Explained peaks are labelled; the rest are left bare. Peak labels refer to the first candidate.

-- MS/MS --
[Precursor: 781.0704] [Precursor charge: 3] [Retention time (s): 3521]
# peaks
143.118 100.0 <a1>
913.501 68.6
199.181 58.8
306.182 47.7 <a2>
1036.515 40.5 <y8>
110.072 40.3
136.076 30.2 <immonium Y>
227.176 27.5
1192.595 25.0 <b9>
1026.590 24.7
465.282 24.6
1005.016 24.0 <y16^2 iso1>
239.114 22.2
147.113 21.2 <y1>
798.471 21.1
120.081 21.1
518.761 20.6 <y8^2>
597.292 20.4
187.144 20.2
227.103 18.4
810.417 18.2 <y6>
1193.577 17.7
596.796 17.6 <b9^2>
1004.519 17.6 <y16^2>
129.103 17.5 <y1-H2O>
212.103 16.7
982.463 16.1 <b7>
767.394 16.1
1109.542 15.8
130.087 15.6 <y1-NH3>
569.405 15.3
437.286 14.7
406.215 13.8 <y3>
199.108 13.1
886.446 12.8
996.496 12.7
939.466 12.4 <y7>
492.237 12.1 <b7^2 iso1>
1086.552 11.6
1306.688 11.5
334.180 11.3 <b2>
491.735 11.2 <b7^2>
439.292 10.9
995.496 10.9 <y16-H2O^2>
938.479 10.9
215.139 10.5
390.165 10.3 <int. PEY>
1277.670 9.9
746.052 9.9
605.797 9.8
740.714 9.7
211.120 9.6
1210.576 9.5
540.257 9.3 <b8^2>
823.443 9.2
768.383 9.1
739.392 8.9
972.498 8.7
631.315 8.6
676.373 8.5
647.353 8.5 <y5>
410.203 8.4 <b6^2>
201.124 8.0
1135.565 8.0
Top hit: [Carbamidomethyl]-LYAEERYPILPEYLQC[Carbamidomethyl]VK (0.65)

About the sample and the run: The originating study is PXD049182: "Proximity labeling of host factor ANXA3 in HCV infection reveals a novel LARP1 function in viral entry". Recorded for this sample: organism: Homo sapiens; hepatitis C virus; strain: Huh7.5; material: cell lysate streptavidin pull-down; extract: biotinylated proteins, streptavidin enrichment, in-gel trypsin digest. Digestion enzyme: trypsin. MS instrument: Q Exactive | fragmentation: HCD.